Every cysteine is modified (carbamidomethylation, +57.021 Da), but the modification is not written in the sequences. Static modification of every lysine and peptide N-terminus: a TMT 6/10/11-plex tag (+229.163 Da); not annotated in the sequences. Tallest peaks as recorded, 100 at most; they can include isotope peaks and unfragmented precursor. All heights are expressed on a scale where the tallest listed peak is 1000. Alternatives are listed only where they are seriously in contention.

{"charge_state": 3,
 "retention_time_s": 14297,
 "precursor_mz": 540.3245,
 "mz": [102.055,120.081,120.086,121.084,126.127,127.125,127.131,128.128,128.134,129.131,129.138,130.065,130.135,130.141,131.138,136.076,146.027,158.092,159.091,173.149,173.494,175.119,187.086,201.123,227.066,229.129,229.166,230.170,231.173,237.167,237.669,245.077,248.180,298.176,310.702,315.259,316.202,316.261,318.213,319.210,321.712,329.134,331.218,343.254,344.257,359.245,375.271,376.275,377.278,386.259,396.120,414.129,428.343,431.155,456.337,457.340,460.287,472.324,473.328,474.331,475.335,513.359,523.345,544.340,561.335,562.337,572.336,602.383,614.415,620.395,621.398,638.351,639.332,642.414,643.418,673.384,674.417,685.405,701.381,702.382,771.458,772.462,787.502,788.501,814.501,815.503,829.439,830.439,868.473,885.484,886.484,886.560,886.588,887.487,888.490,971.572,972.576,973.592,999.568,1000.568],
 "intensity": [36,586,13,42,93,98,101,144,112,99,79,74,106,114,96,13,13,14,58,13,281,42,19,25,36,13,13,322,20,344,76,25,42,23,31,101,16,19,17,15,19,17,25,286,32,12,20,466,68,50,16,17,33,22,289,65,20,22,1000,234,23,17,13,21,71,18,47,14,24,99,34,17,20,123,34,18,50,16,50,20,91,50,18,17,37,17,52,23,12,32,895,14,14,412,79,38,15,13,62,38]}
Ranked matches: {"IIWEDIFPK": 0.99}
Modifications: only the fixed ones; Formula: C74[13C]8H125N13[15N]2O18; Theoretical neutral mass: 1617.9536 Da; Share of listed intensity explained: 83%; Backbone bonds with an ion: 8 of 8; Order not fixed by the main ion series: none
Marked peaks: 102.055 = imm(E) | 120.081 = imm(F) | 121.084 = imm(F) 13C | 126.127 = tag reporter | 127.125 = tag reporter | 127.131 = tag reporter | 128.128 = tag reporter | 128.134 = tag reporter | 129.131 = tag reporter | 129.138 = tag reporter | 130.135 = tag reporter | 130.141 = tag reporter | 131.138 = tag reporter | 159.091 = imm(W) | 227.066 = int. ED-H2O | 230.170 = intact tag | 231.173 = intact tag 13C | 237.167 = y2^2 | 237.669 = y2^2 13C | 245.077 = int. ED | 310.702 = y3^2 | 315.259 = a1 | 316.261 = a1 13C | 343.254 = b1 | 344.257 = b1 13C | 359.245 = y1-NH3 | 376.275 = y1 | 377.278 = y1 13C | 428.343 = a2 | 431.155 = int. WED | 456.337 = b2 | 457.340 = b2 13C | 473.328 = y2 | 474.331 = y2 13C | 475.335 = y2 13C2 | 602.383 = y3-H2O | 614.415 = a3 | 620.395 = y3 | 621.398 = y3 13C | 642.414 = b3 | 643.418 = b3 13C | 771.458 = b4 | 772.462 = b4 13C | 868.473 = b5-H2O | 886.484 = b5 | 887.487 = b5 13C | 888.490 = b5 13C2 | 971.572 = a6 | 972.576 = a6 13C | 999.568 = b6 | 1000.568 = b6 13C

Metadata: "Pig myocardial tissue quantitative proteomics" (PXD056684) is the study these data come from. The sample analysed here came from Sus scrofa domesticus. The sample: strain: Large White; material: myocardial tissue. Peptides were produced with trypsin as the protease. Run on Orbitrap Fusion, fragmented with HCD.